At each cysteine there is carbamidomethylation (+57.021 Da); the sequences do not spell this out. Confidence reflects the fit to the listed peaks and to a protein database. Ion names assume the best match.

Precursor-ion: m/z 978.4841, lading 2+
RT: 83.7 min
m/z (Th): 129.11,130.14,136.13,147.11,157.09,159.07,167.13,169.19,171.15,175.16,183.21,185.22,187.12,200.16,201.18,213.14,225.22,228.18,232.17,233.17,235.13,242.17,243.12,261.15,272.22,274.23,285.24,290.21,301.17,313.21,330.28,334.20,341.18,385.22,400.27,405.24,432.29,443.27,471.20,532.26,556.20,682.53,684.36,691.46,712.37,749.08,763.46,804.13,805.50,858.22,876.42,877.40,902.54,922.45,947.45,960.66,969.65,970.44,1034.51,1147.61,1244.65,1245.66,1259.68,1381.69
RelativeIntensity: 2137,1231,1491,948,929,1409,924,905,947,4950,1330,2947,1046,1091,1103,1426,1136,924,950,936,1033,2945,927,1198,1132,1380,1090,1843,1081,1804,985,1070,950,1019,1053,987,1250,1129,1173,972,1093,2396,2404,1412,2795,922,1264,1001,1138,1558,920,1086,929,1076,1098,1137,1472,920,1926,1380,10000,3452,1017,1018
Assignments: y(1)+ 175.16, y(2)+ 290.21, y(4)+ 532.26, y(6)+ 805.50, y(7)+ 876.42, y(8)+ 947.45, y(9)+ 1034.51, y(10)+ 1147.61, y(11)+ 1244.65, y(12)+ 1381.69, y(12)++ 691.46, y(13)++ 749.08, y(15)++ 858.22, b(2)+ 129.11, b(3)+ 242.17, b(4)+ 313.21, b(7)+ 712.37, b(9)+ 922.45, y(1)-H2O+ 157.09, a(4)+ 285.24, a(5)+ 432.29, a(7)+ 684.36, prec-H2O++ 969.65, imm. W 159.07, y(11)+ M+1 1245.66
Best candidate: GAIAFDHPLSAASWIEDR (almost certain)
Modified residues: none | Chemical formula: C88H130N24O27 | Monoisotopic mass: 1954.9537 Da | Error: -0.0 ppm | Share of listed intensity explained: 53% | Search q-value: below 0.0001 | Source protein: acetolactate synthase (MSMEG_4460, A0R0P5) | Position in protein: 244-261 | Taxon: Mycolicibacterium smegmatis

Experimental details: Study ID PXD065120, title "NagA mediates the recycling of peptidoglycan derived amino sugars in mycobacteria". Organism: Mycolicibacterium smegmatis. Conditions of this sample: material: whole cells; medium: Middlebrook 7H9; time: mid-exponential phase (OD600 0.8); genotype: wild type. The sample was digested using trypsin. Data acquired on Orbitrap Fusion. Low-resolution MS/MS; allow 0.5 m/z on fragment masses.